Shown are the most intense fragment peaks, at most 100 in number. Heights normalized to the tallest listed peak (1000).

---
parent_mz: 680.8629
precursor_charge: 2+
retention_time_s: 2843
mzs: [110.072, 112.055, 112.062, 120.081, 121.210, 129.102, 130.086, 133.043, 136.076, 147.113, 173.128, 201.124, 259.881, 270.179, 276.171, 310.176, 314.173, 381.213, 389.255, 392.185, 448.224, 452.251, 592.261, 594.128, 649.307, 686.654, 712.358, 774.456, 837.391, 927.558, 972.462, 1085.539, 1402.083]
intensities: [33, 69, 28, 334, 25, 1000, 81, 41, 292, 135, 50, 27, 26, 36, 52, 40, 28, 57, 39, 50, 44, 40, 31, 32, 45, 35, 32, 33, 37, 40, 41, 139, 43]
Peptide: FKIDYLEAAYK (prob. 0.99)
Modified residues: none; Theoretical neutral mass: 1359.7075 Da; Source protein: Aminopeptidase (TPE_0456, S5ZK53); Residues: 82-92; Measured neutral mass: 1359.711 Da
Assigned peaks:
ion	m/z
immonium F	120.081
y1-H2O	129.102
y1-NH3	130.086
immonium Y	136.076
y1	147.113
b2	276.171
y2	310.176
LEA internal	314.173
y3	381.213
b3	389.255
IDY internal	392.185
y4	452.251
y8	972.462

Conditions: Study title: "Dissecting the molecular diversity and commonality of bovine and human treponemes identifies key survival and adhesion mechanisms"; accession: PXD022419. Sample conditions: organism: Treponema pedis; material: cell pellet. Protein cleavage by trypsin. Instrument: Q Exactive.